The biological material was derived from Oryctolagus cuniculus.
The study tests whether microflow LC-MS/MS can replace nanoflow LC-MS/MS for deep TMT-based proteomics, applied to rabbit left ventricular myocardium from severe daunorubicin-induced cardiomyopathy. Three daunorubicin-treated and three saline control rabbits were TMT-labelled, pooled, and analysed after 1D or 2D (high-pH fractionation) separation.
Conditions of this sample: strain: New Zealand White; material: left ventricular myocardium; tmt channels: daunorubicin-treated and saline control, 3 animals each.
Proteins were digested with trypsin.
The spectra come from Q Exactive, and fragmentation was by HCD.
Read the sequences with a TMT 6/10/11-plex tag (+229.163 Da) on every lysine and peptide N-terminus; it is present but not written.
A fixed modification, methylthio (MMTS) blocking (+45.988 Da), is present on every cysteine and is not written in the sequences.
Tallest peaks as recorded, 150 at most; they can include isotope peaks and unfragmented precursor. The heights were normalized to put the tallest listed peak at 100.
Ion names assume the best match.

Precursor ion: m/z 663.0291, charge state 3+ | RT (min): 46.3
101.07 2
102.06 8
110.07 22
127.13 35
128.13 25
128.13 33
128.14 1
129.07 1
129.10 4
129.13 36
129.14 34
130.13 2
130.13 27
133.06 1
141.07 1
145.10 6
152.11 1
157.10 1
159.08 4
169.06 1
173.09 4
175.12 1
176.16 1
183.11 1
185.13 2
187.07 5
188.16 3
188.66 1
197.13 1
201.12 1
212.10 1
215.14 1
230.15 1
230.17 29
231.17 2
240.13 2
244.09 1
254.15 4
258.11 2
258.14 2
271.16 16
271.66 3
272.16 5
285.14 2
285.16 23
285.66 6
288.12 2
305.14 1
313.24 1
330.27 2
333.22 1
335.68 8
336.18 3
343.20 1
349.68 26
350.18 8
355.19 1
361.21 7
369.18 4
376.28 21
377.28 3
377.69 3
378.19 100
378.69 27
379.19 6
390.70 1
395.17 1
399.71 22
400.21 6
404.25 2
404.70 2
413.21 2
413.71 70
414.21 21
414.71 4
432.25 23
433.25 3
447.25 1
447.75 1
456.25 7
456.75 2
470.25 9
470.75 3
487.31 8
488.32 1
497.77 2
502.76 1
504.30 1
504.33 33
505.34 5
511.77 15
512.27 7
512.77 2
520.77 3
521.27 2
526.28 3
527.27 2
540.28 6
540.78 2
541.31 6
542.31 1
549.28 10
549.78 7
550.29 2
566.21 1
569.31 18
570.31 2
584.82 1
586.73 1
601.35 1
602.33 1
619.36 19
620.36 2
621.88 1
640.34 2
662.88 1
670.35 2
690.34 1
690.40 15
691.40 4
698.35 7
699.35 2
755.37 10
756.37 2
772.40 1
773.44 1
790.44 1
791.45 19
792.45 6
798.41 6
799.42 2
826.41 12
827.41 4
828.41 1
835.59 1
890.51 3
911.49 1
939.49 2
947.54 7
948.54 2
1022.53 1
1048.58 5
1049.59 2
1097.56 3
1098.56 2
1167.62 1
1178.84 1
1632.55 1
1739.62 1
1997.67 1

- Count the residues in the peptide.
  Its length is 15 residues.

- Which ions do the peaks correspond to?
  y1 = 376.28; y2 = 504.33; y3 = 619.36; y4 = 690.40; y5 = 791.45; y6 = 890.51; y7 = 947.54; y8 = 1048.58; b1 = 361.21; b2 = 432.25; b3 = 569.31; b3++ = 285.16; b4 = 698.35; b4++ = 349.68; b5 = 755.37; b5++ = 378.19; b6 = 826.41; b6++ = 413.71; b7 = 939.49; b7++ = 470.25; b8++ = 520.77; b9 = 1097.56; b9++ = 549.28; y2-NH3 = 487.31; y3-H2O = 601.35; y3-NH3 = 602.33; y5-H2O = 773.44; b5-H2O++ = 369.18; b6-H2O++ = 404.70; b8-H2O = 1022.53; b8-H2O++ = 511.77; b9-H2O++ = 540.28; b11-H2O++ = 640.34; a1 = 333.22; a2 = 404.25; a3 = 541.31; a4 = 670.35; a6 = 798.41; a7 = 911.49; int. GA = 129.07; int. GV-CO = 129.10; int. TG-H2O = 141.07; int. TA-CO = 145.10; int. GV = 157.10; int. TG = 159.08; int. EG-H2O = 169.06; int. TA = 173.09; int. VT-H2O = 183.11; int. AL = 185.13; int. EG = 187.07; int. LT-H2O = 197.13; int. VT = 201.12; int. LT = 215.14; int. TGV-H2O = 240.13; int. DQ = 244.09; int. LTG-H2O = 254.15; int. EGA = 258.11; int. TGV = 258.14; int. LTG = 272.16; int. TAD = 288.12; int. GALT = 343.20; int. AHEG = 395.17; immonium Q = 101.07; immonium E = 102.06; immonium H = 110.07; cleaved tag = 230.17; reporter = 127.13; reporter = 128.13; reporter = 128.13; reporter = 128.14; reporter = 129.13; reporter = 129.14; reporter = 130.13; reporter = 130.13; cleaved tag isotope = 231.17; b3++ isotope = 285.66; b4++ isotope = 350.18; y1 isotope = 377.28; b5++ isotope = 378.69; b5++ 2nd isotope = 379.19; b6++ isotope = 414.21; b6++ 2nd isotope = 414.71; b2 isotope = 433.25; b7++ isotope = 470.75; y2 isotope = 505.34; b8-H2O++ isotope = 512.27; b8-H2O++ 2nd isotope = 512.77; b8++ isotope = 521.27; b9-H2O++ isotope = 540.78; a3 isotope = 542.31; b9++ isotope = 549.78; b9++ 2nd isotope = 550.29; b3 isotope = 570.31; y3 isotope = 620.36; y4 isotope = 691.40; b4 isotope = 699.35; b5 isotope = 756.37; y5 isotope = 792.45; a6 isotope = 799.42; b6 isotope = 827.41; y7 isotope = 948.54; y8 isotope = 1049.59; b9 isotope = 1098.56

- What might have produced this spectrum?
  MAHEGALTGVTADQK - 99%

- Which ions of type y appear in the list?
  y1, y2, y3, y4, y5, y6, y7 and y8.

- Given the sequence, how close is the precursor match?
  The calculated m/z is 663.0276, so the error is +2.2 ppm.

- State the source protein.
  Titin (titin, O97791), residues 1769 to 1783 (other genes whose proteins hold it: 1).